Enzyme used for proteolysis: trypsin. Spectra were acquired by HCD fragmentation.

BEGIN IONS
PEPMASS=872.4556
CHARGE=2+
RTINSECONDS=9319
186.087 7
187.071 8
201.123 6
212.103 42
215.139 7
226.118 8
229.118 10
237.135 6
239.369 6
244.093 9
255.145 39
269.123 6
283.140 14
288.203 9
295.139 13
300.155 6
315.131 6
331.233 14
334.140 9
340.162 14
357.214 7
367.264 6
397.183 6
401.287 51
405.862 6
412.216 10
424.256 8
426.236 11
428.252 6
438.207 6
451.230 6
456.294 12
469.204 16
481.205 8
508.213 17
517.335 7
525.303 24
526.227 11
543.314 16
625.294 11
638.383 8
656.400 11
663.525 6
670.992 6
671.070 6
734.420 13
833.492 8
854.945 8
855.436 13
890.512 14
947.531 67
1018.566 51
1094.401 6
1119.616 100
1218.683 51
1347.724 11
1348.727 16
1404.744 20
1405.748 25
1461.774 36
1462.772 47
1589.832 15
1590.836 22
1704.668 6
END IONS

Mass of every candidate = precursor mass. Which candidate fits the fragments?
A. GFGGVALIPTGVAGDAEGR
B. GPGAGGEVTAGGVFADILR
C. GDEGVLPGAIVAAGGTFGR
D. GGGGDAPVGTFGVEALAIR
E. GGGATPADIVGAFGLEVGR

Choose B, GPGAGGEVTAGGVFADILR. Matching b and y ions: 0 for A, 19 for B, 0 for C, 1 for D and 0 for E.

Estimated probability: 99%
Peak labels:
internal GAG 186.087
internal GE 187.071
internal VT 201.123
b3 212.103
internal PGA 226.118
internal EV 229.118
internal GGE 244.093
a4 255.145
b4 283.140
y2 288.203
internal ADI 300.155
internal AGGE 315.131
internal FAD 334.140
b5 340.162
b6 397.183
y3 401.287
internal PGAGGE 469.204
b7-H2O 508.213
b7 526.227
b8 625.294
y6 734.420
y7 833.492
y8 890.512
y9 947.531
y10 1018.566
y11 1119.616
y12 1218.683
y13 1347.724
y13 13C 1348.727
y14 1404.744
y14 13C 1405.748
y15 1461.774
y15 13C 1462.772
y17 1589.832
y17 13C 1590.836